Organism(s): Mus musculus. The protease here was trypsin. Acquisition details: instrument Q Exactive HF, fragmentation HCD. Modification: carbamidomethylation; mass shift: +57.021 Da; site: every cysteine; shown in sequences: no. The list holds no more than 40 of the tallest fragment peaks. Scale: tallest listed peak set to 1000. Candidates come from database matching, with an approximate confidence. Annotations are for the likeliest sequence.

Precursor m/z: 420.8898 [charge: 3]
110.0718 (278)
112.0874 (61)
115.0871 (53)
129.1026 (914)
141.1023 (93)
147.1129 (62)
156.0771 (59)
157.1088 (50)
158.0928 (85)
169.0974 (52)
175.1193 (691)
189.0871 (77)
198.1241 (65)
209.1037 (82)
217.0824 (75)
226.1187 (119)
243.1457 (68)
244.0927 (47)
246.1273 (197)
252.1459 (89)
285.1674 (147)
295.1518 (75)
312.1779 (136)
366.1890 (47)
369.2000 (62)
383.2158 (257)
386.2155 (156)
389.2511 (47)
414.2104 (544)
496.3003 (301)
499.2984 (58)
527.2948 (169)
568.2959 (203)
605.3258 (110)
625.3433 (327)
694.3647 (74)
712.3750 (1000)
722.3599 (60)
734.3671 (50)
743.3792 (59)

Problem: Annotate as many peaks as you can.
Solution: y1 = 147.1129, y3 = 389.2511, y5 = 605.3258, y6 = 734.3671, b2 = 285.1674, b3 = 414.2104, b4 = 527.2948, y1-H2O = 129.1026, a3 = 386.2155, a4 = 499.2984, immonium R-NH3 = 112.0874

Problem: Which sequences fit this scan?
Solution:
- RQELESENKK [confident, 99%]

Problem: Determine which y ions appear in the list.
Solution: y1, y3, y5 and y6.

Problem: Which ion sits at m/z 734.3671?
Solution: You are looking at y6 at m/z 734.3671, which corresponds to the last 6 residues (ESENKK), charge 1+.